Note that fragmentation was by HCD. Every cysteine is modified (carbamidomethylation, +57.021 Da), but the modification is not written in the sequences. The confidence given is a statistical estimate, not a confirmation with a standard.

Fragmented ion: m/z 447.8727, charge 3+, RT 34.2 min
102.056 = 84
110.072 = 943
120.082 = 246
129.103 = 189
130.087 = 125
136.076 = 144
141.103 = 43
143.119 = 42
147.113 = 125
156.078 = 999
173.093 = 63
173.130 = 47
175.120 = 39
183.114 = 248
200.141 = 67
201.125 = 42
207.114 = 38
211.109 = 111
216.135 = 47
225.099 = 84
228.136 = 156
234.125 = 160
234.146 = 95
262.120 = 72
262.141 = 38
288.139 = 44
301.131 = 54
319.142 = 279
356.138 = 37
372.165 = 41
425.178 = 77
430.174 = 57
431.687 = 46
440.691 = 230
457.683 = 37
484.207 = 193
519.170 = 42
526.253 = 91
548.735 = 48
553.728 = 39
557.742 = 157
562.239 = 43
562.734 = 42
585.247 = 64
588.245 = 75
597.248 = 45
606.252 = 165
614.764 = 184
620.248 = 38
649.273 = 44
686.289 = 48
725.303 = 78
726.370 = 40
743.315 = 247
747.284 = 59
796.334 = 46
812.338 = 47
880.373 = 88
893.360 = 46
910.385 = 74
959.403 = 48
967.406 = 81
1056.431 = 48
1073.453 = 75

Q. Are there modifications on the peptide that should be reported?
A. Negative.

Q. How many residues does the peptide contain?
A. The peptide is 11 residues long.

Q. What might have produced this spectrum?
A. LNFSHGTHEYH
Confidence in the match: near certain, 99%

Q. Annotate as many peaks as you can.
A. 102.056 imm E, 110.072 imm H, 120.082 imm F, 136.076 imm Y, 156.078 y_1, 200.141 a_2, 211.109 b_2-17, 225.099 SH internal, 228.136 b_2, 234.125 NF-28 internal, 262.120 NF internal, 301.131 y_2-18, 319.142 y_2, 372.165 y_6^2, 425.178 GTHE internal, 430.174 y_3-18, 431.687 y_7-18^2, 440.691 y_7^2, 484.207 y_8^2, 548.735 y_9-18^2, 557.742 y_9^2, 585.247 y_4, 606.252 y_10-17^2, 614.764 y_10^2, 686.289 y_5, 725.303 y_6-18, 743.315 y_6, 880.373 y_7, 967.406 y_8